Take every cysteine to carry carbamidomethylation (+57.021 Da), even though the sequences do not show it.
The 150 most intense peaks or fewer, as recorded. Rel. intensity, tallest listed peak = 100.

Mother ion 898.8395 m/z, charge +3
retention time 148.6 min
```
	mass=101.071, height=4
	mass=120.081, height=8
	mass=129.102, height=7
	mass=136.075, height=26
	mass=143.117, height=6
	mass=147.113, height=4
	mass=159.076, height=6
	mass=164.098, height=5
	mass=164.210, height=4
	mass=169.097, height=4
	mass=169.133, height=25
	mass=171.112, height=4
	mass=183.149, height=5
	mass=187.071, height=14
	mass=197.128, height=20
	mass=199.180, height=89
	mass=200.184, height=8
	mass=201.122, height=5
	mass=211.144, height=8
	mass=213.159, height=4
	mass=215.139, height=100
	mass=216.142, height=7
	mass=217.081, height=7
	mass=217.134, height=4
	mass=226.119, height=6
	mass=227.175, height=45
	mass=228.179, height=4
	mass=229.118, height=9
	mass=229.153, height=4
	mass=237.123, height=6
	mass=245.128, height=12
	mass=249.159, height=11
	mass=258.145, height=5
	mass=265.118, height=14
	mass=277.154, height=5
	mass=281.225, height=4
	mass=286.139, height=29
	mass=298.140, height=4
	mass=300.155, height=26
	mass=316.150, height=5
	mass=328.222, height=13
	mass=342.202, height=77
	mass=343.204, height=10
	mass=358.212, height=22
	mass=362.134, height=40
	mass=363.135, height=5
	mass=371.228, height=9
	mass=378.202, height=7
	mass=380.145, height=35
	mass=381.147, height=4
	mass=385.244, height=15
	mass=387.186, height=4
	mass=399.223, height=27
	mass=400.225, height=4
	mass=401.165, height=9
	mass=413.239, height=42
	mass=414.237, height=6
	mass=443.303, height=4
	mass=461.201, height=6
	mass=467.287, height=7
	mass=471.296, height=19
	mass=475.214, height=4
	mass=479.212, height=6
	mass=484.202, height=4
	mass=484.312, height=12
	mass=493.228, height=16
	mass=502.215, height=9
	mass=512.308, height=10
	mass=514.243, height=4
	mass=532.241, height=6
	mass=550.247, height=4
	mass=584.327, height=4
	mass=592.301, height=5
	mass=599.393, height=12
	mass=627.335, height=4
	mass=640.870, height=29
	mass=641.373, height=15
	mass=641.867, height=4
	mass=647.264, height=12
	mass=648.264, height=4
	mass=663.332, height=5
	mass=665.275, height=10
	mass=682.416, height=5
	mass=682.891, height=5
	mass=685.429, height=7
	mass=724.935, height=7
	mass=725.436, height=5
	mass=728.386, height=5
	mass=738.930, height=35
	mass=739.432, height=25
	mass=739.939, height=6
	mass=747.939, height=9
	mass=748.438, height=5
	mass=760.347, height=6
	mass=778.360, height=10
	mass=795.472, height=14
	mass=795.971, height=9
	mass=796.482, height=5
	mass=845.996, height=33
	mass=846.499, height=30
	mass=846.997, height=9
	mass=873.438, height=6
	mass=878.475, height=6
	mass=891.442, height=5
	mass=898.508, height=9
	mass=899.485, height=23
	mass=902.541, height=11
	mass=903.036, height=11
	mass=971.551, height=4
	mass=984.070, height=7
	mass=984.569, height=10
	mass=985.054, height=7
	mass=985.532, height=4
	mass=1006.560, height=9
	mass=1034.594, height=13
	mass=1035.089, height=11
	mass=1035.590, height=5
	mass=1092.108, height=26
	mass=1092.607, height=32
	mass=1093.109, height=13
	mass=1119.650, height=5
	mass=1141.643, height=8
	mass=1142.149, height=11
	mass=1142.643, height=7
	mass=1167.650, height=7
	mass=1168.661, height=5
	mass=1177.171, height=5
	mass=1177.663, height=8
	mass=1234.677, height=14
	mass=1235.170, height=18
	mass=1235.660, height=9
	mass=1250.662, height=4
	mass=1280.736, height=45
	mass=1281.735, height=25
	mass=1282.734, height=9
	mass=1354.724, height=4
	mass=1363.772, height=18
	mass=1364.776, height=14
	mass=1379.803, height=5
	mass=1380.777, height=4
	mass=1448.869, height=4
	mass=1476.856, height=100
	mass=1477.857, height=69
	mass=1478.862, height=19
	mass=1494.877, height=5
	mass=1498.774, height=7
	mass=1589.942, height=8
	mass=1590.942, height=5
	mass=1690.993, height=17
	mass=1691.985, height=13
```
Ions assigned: y2+ (215.139); y3+ (328.222); y6+ (685.429); y13+ (1494.877); y13++ (747.939); y15+ (1690.993); y15++ (845.996); y16++ (902.541); y17++ (984.070); y18++ (1034.594); y19++ (1092.108); y20++ (1141.643); y21++ (1177.171); y22++ (1234.677); b2+ (227.175); b3+ (342.202); b4+ (413.239); b5+ (512.308); b6+ (627.335); b7+ (728.386); b8+ (891.442); y2-H2O+ (197.128); y12-H2O+ (1379.803); y12-NH3+ (1380.777); y13-H2O+ (1476.856); y13-H2O++ (738.930); b8-H2O+ (873.438); a2+ (199.180); a4+ (385.244); a5+ (484.312); int(AV-CO) (143.117); int(DA-CO) (159.076); int(PA) (169.097); int(AV) (171.112); int(IP-CO) (183.149); int(DA) (187.071); int(LD-CO) (201.122); int(IP) (211.144); int(DT) (217.081); int(PF-CO) (217.134); int(LD) (229.118); int(TY-CO) (237.123); int(PF) (245.128); int(YI-CO) (249.159); int(EK) (258.145); int(TY) (265.118); int(YI) (277.154); int(DAV) (286.139); int(VDT-H2O) (298.140); int(LDA) (300.155); int(VDT) (316.150); int(PFL) (358.212); int(DTY-H2O) (362.134); int(LEK) (371.228); int(TYI) (378.202); int(DTY) (380.145); int(AVDT) (387.186); int(LDAV) (399.223); int(DAVD) (401.165); int(PFLL) (471.296); int(VDTY) (479.212); int(DTYI) (493.228); F immonium (120.081); Y immonium (136.075); a2+ isotope (200.184); y2+ isotope (216.142); b2+ isotope (228.179); b3+ isotope (343.204); int(DTY-H2O) isotope (363.135); int(DTY) isotope (381.147); int(LDAV) isotope (400.225); y13-H2O++ isotope (739.432); y13-H2O++ 2nd isotope (739.939); y13++ isotope (748.438); y15++ isotope (846.499); y15++ 2nd isotope (846.997); y16++ isotope (903.036); y17++ isotope (984.569); y18++ isotope (1035.089); y18++ 2nd isotope (1035.590); y19++ isotope (1092.607); y19++ 2nd isotope (1093.109); y20++ isotope (1142.149); y20++ 2nd isotope (1142.643); y21++ isotope (1177.663); y22++ isotope (1235.170); y13-H2O+ isotope (1477.857); y13-H2O+ 2nd isotope (1478.862); y15+ isotope (1691.985)
Best match: LLDAVDTYIPVPARDLEKPFLLPV
Conf.: firm, 99%
Formula: C128H204N28O35; Monoisotopic mass: 2693.5044 Da; Error: -2.9 ppm; Taxon: Homo sapiens; Specificity: one end was not made by the enzyme; Order not shown by the fragments: P10-V11, P12-K18, P19-L21, P23-V24

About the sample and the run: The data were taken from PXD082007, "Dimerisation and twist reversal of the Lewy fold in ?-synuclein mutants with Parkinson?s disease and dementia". Sample species: Homo sapiens. Recorded for this sample: material: brain; extract: sarkosyl-insoluble fraction; method: label-free LC-MS/MS, Q Exactive Plus. Proteins were subjected to digestion with trypsin. The fragmentation method was HCD.